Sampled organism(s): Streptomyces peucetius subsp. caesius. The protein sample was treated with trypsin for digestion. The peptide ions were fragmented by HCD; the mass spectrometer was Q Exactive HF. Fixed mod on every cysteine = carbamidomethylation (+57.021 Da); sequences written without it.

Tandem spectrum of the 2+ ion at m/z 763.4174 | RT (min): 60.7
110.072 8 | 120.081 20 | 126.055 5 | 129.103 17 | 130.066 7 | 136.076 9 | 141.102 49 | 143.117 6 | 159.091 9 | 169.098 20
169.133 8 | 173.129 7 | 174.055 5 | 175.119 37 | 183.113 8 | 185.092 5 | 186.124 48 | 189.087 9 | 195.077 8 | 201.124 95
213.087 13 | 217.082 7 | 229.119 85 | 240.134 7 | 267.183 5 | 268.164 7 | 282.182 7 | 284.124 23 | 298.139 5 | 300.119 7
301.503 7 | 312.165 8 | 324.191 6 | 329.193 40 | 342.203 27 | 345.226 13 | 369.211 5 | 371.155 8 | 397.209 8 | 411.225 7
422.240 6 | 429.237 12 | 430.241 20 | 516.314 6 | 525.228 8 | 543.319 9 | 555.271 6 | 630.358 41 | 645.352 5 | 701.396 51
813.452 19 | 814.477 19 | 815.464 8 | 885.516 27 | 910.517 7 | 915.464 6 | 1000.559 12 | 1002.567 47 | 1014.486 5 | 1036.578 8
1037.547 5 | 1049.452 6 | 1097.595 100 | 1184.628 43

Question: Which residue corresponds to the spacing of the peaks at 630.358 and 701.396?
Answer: The peaks are 71.038 apart, matching alanine (A) with residue mass 71.037.

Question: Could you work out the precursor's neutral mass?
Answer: The expression (m/z − 1.00728) × 2 evaluates to 1524.820 Da.

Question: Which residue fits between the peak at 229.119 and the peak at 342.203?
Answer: That is a gap of 113.084, so it matches leucine or isoleucine (L/I) (residue mass 113.084).

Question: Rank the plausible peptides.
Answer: DLLSPDALASLTPGR (firm)

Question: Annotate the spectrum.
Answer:
y1	175.119
int SP	185.092
a2	201.124
int PD	213.087
b2	229.119
int PDA	284.124
int SPD	300.119
y3-NH3	312.165
b3-H2O	324.191
y3	329.193
b3	342.203
int LTPG	369.211
int SPDA	371.155
int PDAL	397.209
b4-H2O	411.225
b4	429.237
y4	430.241
y6	630.358
y7	701.396
y8	814.477
y9	885.516
y11	1097.595
y12	1184.628

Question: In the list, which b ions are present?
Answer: b2, b3 and b4.

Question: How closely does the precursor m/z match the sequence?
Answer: From the calculated m/z, 763.4147, an error of +3.6 ppm follows.

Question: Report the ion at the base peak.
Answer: For m/z 1097.595, the assignment is y11: the last 11 residues (PDALASLTPGR), charge 1+.

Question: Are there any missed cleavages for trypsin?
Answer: No missed sites.